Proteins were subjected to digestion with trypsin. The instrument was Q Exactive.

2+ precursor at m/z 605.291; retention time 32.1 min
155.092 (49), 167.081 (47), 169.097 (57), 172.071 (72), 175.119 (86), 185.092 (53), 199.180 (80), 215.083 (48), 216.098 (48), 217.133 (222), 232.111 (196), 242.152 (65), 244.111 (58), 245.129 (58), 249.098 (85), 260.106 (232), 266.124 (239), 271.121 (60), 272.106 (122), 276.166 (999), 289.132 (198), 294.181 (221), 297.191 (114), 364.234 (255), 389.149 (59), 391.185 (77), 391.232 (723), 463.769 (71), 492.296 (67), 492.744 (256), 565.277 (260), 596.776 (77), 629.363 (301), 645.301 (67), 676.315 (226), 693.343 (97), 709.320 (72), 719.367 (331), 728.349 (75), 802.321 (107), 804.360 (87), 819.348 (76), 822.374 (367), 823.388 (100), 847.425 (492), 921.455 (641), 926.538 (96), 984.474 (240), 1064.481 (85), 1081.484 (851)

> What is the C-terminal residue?
K, that is, lysine.

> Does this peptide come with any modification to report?
Yes, it bears carbamidomethylation on C2 and propionamide on C6.

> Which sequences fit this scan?
KC(cam)VEQC(pam)PFK
How sure: fairly confident

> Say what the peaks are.
217.133 internal PF-CO
232.111 internal C(cam)V-CO
245.129 internal PF
260.106 internal C(cam)V
271.121 b2-H2O
272.106 b2-NH3
289.132 b2
294.181 y2
389.149 internal C(cam)VE
391.232 y3
565.277 y4
596.776 parent-NH3²⁺
645.301 b5
676.315 y5-NH3
693.343 y5
802.321 b6-NH3
804.360 y6-H2O
819.348 b6
822.374 y6
921.455 y7
1081.484 y8

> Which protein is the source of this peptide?
Putative Nitrite oxidoreductase, beta subunit (NITMOv2_4027, A0A0K2GHK9, Nitrospira moscoviensis), residues 224 to 232 (not unique: other genes encoding it, 5).

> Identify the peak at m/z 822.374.
The annotation at m/z 822.374 is y6, which stands for the last 6 residues (EQCPFK), charge 1+.

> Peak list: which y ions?
y2, y3, y4, y5, y6, y7 and y8.